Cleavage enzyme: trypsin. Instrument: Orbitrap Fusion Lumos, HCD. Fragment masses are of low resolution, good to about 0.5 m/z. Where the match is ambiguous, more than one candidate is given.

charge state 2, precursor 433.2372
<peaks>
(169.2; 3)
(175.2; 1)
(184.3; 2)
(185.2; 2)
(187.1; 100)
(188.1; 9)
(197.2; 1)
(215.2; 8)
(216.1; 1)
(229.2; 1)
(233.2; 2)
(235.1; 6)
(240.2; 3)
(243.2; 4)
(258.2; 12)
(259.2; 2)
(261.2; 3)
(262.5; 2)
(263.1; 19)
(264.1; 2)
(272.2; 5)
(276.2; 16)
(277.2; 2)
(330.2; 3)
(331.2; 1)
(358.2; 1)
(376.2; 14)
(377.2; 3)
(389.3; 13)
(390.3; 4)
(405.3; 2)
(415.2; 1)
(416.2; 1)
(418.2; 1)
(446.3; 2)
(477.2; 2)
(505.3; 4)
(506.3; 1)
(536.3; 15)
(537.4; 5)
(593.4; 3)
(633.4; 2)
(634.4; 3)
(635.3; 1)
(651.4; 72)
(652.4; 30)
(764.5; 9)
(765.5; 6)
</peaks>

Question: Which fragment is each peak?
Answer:
276.2  y2
389.3  y3
536.3  y4
651.4  y5
764.5  y6
215.2  b2
330.2  b3
477.2  b4
258.2  y2-H2O
633.4  y5-H2O
634.4  y5-NH3
187.1  a2
390.3  y3 isotope
537.4  y4 isotope
635.3  y5-NH3 isotope
652.4  y5 isotope
765.5  y6 isotope

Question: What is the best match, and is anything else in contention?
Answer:
- TIDFLEK (secure)

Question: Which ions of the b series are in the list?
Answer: b2, b3 and b4.

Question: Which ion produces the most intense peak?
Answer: m/z 187.1 = a2; the first 2 residues (TI), charge 1+, minus CO.

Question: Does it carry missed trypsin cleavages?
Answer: No.

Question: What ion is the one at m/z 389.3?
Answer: At m/z 389.3: y3, corresponding to the last 3 residues (LEK), charge 1+.